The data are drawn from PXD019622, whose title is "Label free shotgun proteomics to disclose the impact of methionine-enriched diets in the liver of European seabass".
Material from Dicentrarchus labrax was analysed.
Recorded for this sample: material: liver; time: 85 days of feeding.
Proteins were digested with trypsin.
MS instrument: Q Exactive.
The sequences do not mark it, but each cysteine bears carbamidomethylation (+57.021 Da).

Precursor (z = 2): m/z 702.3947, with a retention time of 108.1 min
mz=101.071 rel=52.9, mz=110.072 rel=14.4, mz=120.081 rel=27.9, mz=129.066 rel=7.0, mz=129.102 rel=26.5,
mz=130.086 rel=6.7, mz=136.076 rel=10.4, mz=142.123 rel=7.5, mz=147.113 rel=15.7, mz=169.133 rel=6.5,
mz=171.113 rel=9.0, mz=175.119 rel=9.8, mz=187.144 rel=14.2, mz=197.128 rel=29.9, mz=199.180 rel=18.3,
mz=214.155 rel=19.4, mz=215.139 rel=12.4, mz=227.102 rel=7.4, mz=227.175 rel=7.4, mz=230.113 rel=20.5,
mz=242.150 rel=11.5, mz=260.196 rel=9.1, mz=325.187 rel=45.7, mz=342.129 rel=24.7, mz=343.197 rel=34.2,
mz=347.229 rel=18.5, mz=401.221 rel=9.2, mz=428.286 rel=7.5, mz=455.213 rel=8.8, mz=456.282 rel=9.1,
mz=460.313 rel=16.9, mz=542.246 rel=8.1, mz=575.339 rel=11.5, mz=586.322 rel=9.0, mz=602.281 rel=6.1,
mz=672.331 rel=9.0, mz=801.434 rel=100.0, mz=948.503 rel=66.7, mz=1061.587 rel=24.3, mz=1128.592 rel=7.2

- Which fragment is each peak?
  147.113 [y1], 260.196 [y2], 347.229 [y3], 460.313 [y4], 575.339 [y5], 801.434 [y7], 401.221 [y7²⁺], 948.503 [y8], 1061.587 [y9], 215.139 [b2], 343.197 [b3], 456.282 [b4], 129.102 [y1-H2O], 130.086 [y1-NH3], 197.128 [b2-H2O], 325.187 [b3-H2O], 586.322 [b5-NH3], 187.144 [a2], 428.286 [a4], 214.155 [int. QI-CO], 227.102 [int. PE], 230.113 [int. TQ], 242.150 [int. QI], 342.129 [int. PED], 455.213 [int. PEDI], 542.246 [int. PEDIS], 101.071 [imm Q], 120.081 [imm F]

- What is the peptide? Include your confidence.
  LTQIFPEDISLK
Reliability: 0.99

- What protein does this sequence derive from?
  Aspartyl/asparaginyl beta-hydroxylase (unm_hu7910, A0A8P4GI56), residues 432 to 443.

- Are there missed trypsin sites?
  None were missed.